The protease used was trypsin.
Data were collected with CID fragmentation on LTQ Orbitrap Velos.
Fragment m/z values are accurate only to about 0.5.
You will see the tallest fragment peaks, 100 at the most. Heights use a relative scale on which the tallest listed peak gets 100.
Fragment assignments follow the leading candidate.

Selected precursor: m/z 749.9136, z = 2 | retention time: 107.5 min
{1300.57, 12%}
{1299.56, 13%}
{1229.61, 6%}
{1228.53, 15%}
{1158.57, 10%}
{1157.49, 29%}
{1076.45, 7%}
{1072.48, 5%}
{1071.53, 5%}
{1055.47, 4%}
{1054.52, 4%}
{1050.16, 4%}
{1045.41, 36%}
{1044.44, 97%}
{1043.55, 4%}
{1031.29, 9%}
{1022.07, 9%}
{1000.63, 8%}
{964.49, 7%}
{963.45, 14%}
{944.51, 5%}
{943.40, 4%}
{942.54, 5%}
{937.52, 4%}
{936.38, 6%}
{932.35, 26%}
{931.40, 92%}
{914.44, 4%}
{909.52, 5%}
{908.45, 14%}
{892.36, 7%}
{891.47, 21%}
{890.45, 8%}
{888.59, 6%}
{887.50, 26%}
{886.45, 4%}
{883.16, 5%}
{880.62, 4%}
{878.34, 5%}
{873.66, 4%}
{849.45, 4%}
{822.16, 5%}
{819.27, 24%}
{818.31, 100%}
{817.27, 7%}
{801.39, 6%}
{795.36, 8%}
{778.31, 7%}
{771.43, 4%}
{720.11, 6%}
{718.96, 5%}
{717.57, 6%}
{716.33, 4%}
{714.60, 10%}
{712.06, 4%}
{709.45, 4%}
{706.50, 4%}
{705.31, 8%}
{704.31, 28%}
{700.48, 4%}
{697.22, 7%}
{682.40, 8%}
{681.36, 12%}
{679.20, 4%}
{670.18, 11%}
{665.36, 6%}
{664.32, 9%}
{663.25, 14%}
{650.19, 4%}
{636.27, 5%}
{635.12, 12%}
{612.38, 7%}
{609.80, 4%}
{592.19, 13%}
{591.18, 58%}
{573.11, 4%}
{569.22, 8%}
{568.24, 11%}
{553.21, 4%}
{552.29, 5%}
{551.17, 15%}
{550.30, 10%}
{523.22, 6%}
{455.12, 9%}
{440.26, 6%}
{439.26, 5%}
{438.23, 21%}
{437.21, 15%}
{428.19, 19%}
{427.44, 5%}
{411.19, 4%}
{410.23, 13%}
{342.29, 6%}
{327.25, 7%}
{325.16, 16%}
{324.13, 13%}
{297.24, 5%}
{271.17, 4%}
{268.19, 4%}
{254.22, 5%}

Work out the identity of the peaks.
268.19	y(2) +SR[Label:13C(6)]
428.19	y(3) +C[Carbamidomethyl]
591.18	y(4) +Y
704.31	y(5) +I
818.31	y(6) +N
931.40	y(7) +L
1044.44	y(8) +I
1157.49	y(9) +I
1228.53	y(10) +A
1299.56	y(11) +A
271.17	b(3) +QAA
455.12	b(5) +AI
568.24	b(6) +I
681.36	b(7) +L
795.36	b(8) +N
908.45	b(9) +I
1071.53	b(10) +Y
914.44	y(7)-NH3
324.13	b(4)-H2O
325.16	b(4)-NH3
437.21	b(5)-H2O
438.23	b(5)-NH3
550.30	b(6)-H2O
551.17	b(6)-NH3
663.25	b(7)-H2O
778.31	b(8)-NH3
890.45	b(9)-H2O
891.47	b(9)-NH3
1054.52	b(10)-NH3
1043.55	a(10)
439.26	b(5)-NH3 iso1
552.29	b(6)-NH3 iso1
592.19	y(4) iso1
705.31	y(5) iso1
819.27	y(6) iso1
892.36	b(9)-NH3 iso1
909.52	b(9) iso1
932.35	y(7) iso1
1045.41	y(8) iso1
1158.57	y(9) iso1
1229.61	y(10) iso1

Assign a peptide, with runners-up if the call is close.
QAAAIILNIYC[Carbamidomethyl]SR[Label:13C(6)] (confidence 0.99)

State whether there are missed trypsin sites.
No missed sites.

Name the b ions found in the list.
b3, b5, b6, b7, b8, b9 and b10.

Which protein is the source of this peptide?
Stalled ribosome sensor GCN1 (GCN1, Q92616), residues 2169 to 2181.

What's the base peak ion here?
m/z 818.31 is identified as y(6), representing the last 6 residues (NIYCSR), charge 1+.